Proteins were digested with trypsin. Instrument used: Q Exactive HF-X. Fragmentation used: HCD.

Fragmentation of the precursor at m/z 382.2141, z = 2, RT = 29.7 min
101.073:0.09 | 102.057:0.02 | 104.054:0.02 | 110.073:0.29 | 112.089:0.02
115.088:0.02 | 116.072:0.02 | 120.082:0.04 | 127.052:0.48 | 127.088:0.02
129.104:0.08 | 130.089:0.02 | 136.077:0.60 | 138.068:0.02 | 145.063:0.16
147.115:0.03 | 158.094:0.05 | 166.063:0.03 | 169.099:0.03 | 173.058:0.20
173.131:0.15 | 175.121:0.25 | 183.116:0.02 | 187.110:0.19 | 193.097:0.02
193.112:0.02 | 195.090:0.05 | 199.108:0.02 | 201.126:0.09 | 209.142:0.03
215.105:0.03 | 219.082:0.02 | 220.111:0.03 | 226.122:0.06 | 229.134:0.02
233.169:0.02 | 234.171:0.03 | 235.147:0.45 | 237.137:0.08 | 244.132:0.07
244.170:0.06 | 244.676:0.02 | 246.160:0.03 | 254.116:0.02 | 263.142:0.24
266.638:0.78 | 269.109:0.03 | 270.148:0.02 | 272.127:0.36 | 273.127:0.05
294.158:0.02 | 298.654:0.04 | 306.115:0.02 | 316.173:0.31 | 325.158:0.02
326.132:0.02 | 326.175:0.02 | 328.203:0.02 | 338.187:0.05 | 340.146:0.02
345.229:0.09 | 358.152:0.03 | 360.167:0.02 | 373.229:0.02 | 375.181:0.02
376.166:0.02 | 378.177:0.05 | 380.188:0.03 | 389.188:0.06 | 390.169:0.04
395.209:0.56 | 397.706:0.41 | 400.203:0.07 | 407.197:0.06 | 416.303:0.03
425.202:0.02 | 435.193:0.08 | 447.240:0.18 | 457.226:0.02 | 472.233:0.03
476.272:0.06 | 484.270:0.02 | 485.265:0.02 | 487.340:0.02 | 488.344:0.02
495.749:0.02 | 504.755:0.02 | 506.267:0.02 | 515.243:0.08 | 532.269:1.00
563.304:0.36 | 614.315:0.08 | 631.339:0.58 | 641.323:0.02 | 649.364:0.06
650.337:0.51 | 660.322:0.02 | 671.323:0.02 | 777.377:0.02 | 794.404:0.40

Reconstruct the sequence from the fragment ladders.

Charge 2+ and m/z 382.2141 put the neutral mass of the precursor at 762.414 Da.

Take water plus a proton (19.018) as the start and read the y series from the C-terminus:
y1 175.121: +156.103 = R
y2 246.160: +71.039 = A
y3 345.229: +99.069 = V
y4 476.272: +131.043 = M
y5 563.304: +87.032 = S
y6 650.337: +87.033 = S
Gap from the last y ion to MH+: 113.08 = L/I

Match = ISSMVAR, mass (calc.) = 762.406 Da. Caveat: nothing in these steps tells L from I.

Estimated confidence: secure, 99%
Fragment ions:
104.054  imm M
112.089  imm R-NH3
158.094  y1-NH3
173.131  a2
175.121  y1
183.116  b2-H2O
201.126  b2
229.134  y2-NH3
246.160  y2
270.148  b3-H2O
328.203  y3-NH3
345.229  y3
476.272  y4
563.304  y5
650.337  y6